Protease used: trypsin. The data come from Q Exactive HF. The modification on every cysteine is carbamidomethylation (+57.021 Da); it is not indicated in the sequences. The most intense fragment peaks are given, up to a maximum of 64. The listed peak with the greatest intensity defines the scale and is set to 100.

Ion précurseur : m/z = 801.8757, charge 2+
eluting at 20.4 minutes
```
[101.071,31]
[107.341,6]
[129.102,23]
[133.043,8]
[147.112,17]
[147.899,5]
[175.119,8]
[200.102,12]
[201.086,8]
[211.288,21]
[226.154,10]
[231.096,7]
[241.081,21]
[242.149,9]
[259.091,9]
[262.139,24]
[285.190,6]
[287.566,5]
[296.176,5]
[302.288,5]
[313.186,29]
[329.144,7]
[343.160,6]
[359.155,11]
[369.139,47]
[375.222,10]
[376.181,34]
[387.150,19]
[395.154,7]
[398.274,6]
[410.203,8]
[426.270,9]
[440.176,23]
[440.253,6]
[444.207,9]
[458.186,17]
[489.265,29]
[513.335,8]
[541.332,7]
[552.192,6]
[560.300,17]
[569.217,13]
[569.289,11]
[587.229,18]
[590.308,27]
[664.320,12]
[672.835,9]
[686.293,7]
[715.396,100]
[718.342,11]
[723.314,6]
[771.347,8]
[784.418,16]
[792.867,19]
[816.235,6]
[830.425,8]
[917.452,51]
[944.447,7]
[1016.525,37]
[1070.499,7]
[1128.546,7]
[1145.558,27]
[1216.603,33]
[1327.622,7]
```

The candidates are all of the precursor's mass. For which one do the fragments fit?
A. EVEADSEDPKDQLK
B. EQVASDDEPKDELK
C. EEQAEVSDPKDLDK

Answer C: EEQAEVSDPKDLDK. b and y ions with a match: 1 for A, 1 for B and 15 for C.

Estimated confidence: 0.99
Fragment matches:
101.071	imm(Q)
129.102	y1-H2O
147.112	y1
200.102	int QA
201.086	int AE
226.154	int PK
231.096	a2
241.081	b2-H2O
259.091	b2
262.139	y2
329.144	int EQA
359.155	a3
369.139	b3-H2O
375.222	y3
387.150	b3
440.176	b4-H2O
458.186	b4
569.217	b5-H2O
569.289	int PKDLD
587.229	b5
664.320	y12-NH3++
672.835	y12++
686.293	b6
715.396	y6
792.867	precursor-H2O++
830.425	y7
917.452	y8
1016.525	y9
1128.546	y10-NH3
1145.558	y10
1216.603	y11
1327.622	y12-NH3